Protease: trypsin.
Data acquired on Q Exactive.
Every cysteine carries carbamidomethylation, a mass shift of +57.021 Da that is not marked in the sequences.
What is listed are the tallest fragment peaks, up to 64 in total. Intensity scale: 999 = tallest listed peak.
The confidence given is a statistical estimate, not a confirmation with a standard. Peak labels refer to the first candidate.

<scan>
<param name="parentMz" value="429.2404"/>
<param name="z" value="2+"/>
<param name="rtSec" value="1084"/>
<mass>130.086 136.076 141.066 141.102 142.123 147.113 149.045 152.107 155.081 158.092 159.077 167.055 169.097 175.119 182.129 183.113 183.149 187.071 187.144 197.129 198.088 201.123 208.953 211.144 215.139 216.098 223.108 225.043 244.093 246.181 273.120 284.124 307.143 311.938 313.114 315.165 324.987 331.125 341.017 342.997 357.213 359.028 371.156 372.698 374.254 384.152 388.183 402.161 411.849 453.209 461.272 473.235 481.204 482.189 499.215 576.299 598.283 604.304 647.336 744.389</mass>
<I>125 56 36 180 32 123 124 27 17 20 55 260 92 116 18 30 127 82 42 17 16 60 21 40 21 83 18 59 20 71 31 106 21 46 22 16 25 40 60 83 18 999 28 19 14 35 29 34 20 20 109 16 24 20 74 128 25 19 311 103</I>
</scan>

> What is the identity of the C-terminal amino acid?
That is lysine (K).

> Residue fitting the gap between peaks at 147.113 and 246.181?
Between the peaks lies a gap of 99.068, matching valine (V), for which the residue mass is 99.068.

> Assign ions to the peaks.
| m/z | ion |
|---|---|
| 130.086 | y1-NH3 |
| 147.113 | y1 |
| 183.149 | a2 |
| 211.144 | b2 |
| 246.181 | y2 |
| 284.124 | internal PAD |
| 313.114 | internal DSQ-H2O |
| 315.165 | y6-H2O²⁺ |
| 331.125 | internal DSQ |
| 357.213 | y3-NH3 |
| 371.156 | internal PADS |
| 372.698 | y7²⁺ |
| 402.161 | internal ADSQ |
| 461.272 | y4 |
| 499.215 | internal PADSQ |
| 576.299 | y5 |
| 598.283 | internal PADSQV |
| 647.336 | y6 |
| 744.389 | y7 |

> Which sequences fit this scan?
LPADSQVK
How sure: near certain, 99%

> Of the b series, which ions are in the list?
b2.